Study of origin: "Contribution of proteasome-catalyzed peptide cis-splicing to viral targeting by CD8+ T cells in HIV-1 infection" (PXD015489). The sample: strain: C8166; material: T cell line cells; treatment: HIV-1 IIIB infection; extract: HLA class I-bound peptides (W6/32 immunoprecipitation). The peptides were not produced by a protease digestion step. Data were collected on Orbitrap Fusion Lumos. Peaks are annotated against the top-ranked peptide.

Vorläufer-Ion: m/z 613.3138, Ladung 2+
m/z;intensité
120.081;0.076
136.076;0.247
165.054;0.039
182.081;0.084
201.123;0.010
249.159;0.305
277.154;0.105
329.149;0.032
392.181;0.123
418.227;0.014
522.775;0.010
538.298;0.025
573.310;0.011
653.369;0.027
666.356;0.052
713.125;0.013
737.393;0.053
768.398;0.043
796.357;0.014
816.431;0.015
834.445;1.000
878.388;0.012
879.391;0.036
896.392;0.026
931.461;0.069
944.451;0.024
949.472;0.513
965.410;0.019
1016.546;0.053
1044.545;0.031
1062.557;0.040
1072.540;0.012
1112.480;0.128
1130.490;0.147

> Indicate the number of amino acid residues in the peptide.
Number of residues: 10.

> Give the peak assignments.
{"y1 +Y": 182.081, "y4 +RSL": 538.298, "y5 +Q": 666.356, "y6 +A": 737.393, "y7 +P": 834.445, "y8 +D": 949.472, "y9 +L": 1062.557, "b2 +YL": 277.154, "b3 +D": 392.181, "b8": 931.461, "b9 +L": 1044.545, "b9++": 522.775, "y7-H2O": 816.431, "a2": 249.159, "a9": 1016.546, "int(SL)": 201.123, "int(PAQRSL)": 653.369, "immonium Y": 136.076}

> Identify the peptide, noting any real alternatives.
YLDPAQRSLY - very strong, 99%

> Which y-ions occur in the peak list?
y1, y4, y5, y6, y7, y8 and y9.

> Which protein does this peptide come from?
Zinc finger protein 189 (ZNF189, O75820), residues 30 to 39.

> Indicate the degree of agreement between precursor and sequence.
The theoretical value, m/z 613.3142, yields a relative error of -0.7 ppm.

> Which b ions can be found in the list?
b2, b3, b8 and b9.